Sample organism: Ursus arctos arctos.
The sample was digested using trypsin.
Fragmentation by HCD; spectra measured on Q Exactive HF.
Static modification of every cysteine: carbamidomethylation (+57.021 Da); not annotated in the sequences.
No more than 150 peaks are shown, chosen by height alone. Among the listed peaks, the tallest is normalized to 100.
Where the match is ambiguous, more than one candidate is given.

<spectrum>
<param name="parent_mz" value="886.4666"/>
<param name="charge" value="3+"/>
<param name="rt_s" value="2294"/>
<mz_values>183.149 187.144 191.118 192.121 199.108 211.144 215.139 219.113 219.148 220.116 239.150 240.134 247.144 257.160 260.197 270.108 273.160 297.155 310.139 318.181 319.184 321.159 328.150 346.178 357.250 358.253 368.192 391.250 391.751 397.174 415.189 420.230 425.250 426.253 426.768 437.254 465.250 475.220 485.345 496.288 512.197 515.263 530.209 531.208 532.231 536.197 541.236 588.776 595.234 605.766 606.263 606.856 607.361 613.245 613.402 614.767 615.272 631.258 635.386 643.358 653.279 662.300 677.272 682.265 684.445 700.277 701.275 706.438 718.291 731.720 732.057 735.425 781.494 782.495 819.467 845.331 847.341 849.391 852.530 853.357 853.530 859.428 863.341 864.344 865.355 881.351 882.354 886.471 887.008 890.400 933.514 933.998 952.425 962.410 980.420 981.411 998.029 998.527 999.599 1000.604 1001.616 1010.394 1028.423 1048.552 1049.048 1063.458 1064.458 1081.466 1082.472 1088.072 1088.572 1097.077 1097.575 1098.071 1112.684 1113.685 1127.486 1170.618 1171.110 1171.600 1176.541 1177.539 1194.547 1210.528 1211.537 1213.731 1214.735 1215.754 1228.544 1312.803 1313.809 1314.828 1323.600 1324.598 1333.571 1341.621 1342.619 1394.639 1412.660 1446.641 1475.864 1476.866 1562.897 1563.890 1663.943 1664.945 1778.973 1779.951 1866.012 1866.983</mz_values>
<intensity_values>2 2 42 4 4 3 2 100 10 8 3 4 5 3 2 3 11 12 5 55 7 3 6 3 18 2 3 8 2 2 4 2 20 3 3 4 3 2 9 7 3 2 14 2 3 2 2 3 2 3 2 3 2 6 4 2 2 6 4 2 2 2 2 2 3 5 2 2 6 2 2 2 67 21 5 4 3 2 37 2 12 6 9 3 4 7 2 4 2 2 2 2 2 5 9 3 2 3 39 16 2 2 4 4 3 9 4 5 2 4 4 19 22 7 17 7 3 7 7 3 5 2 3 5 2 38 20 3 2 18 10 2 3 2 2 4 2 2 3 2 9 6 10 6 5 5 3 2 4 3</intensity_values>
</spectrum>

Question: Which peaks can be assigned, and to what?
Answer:
y2 +LK 260.197
y3 +P 357.250
y4 +K 485.345
y5 +Q 613.402
y6 +A 684.445
y7 +P 781.494
y7^2 391.250
y8 +A 852.530
y8^2 426.768
y9 +F 999.599
y10 +L 1112.684
y11 +T 1213.731
y12 +V 1312.803
y13 +Y 1475.864
y14 +S 1562.897
y15 +T 1663.943
y16 +D 1778.973
y17 +S 1866.012
y17^2 933.514
y18^2 +E 998.029
y19^2 +T 1048.552
y20^2 +P 1097.077
y21^2 +F 1170.618
b2 +AF 219.113
b3 +V 318.181
b4 +F 465.250
y20-H2O^2 1088.072
a2 191.118
a4 437.254
parent^3 886.471
internal PL-CO 183.149
internal TL-CO 187.144
internal PT 199.108
internal PL 211.144
internal TL 215.139
internal FV-CO 219.148
internal APA 240.134
internal FV 247.144
internal QK 257.160
internal PAQ 297.155
internal PTE-H2O 310.139
internal PTE 328.150
internal FPT 346.178
internal APAQ 368.192
internal PAQK 425.250
internal FPTE 475.220
internal PTESD 530.209
internal PTESDT 631.258
internal PAQKPL 635.386
a2 isotope 192.121
b2 isotope 220.116
b3 isotope 319.184
y3 isotope 358.253
y7^2 isotope 391.751
internal PAQK isotope 426.253
internal PTESD isotope 531.208
y7 isotope 782.495
y8 isotope 853.530
y18^2 isotope 998.527
y9 isotope 1000.604
y9 2nd isotope 1001.616
y19^2 isotope 1049.048
y20-H2O^2 isotope 1088.572
y20^2 isotope 1097.575
y20^2 2nd isotope 1098.071
y10 isotope 1113.685
y21^2 isotope 1171.110
y11 isotope 1214.735
y12 isotope 1313.809
y13 isotope 1476.866
y14 isotope 1563.890
y15 isotope 1664.945

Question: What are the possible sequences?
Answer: AFVFPTESDTSYVTLFAPAQKPLK
Confidence: near certain, 99%

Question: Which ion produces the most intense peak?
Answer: m/z 219.113 = b2; the first 2 residues (AF), charge 1+.

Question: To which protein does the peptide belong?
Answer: Pentraxin family member (CRP, A0A452R8V7, Ursus americanus), residues 27 to 50; number of other genes with the same peptide: 2.

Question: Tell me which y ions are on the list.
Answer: y2, y3, y4, y5, y6, y7, y8, y9, y10, y11, y12, y13, y14, y15, y16, y17, y18, y19, y20 and y21.

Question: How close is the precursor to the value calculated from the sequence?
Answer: The computed m/z is 886.4669; the error is therefore -0.3 ppm.